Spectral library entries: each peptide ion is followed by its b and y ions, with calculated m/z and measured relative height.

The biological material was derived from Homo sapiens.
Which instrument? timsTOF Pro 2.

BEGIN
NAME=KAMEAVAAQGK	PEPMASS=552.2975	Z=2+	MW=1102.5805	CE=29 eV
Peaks
403.230 = 0.65 <y4>; 460.222 = 0.53 <b4>; 474.267 = 0.77 <y5>; 531.260 = 1.00 <b5>; 630.328 = 0.41 <b6>; 644.373 = 0.44 <y7>;
701.365 = 0.85 <b7>; 772.402 = 0.48 <b8>; 773.415 = 0.43 <y8>; 900.461 = 0.45 <b9>; 904.456 = 0.70 <y9>; 957.482 = 0.28 <b10>;
975.493 = 0.34 <y10>
END

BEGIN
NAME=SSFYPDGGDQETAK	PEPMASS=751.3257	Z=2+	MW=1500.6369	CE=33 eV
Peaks
319.198 = 0.93 <y3>; 322.140 = 0.98 <b3>; 448.240 = 0.95 <y4>; 485.203 = 0.76 <b4>; 576.299 = 0.66 <y5>; 582.256 = 0.52 <b5>;
748.347 = 1.00 <y7>; 805.369 = 0.72 <y8>; 920.396 = 0.67 <y9>; 1017.448 = 0.76 <y10>; 1180.512 = 0.48 <y11>
END

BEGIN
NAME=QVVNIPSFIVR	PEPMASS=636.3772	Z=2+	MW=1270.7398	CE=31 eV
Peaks
327.203 = 0.99 <b3>; 387.271 = 0.29 <y3>; 441.246 = 0.95 <b4>; 534.340 = 0.38 <y4>; 554.330 = 0.33 <b5>; 621.372 = 0.35 <y5>;
718.425 = 1.00 <y6>; 831.509 = 0.43 <y7>; 945.552 = 0.85 <y8>; 1044.620 = 0.36 <y9>; 1143.688 = 0.11 <y10>
END

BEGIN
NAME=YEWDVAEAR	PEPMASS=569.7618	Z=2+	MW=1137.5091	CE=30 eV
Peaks
246.156 = 0.41 <y2>; 293.113 = 0.30 <b2>; 375.199 = 0.44 <y3>; 446.236 = 0.62 <y4>; 479.193 = 0.22 <b3>; 545.304 = 0.34 <y5>;
594.219 = 0.26 <b4>; 660.331 = 1.00 <y6>; 764.325 = 0.42 <b6>; 846.410 = 0.71 <y7>; 975.453 = 0.49 <y8>
END

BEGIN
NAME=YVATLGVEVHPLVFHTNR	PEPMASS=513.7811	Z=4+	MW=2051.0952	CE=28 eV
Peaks
263.139 = 0.96 <b2>; 334.176 = 0.49 <b3>; 390.210 = 0.34 <y3>; 492.275 = 0.77 <y8 2+>; 527.268 = 0.39 <y4>; 560.804 = 0.84 <y9 2+>;
605.329 = 0.46 <b6>; 674.337 = 0.79 <y5>; 674.860 = 0.35 <y11 2+>; 752.905 = 1.00 <y13 2+>; 773.405 = 0.19 <y6>; 809.447 = 0.73 <y14 2+>;
859.970 = 0.83 <y15 2+>; 983.542 = 0.36 <y8>; 1120.601 = 0.19 <y9>
END

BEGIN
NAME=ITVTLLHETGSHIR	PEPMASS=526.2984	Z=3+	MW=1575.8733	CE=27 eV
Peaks
425.262 = 0.26 <y3>; 525.278 = 0.44 <y9 2+>; 569.315 = 0.42 <y5>; 581.820 = 0.41 <y10 2+>; 632.344 = 0.34 <y11 2+>; 670.363 = 0.40 <y6>;
681.878 = 1.00 <y12 2+>; 732.402 = 0.39 <y13 2+>; 799.406 = 0.28 <y7>; 936.465 = 0.45 <y8>
END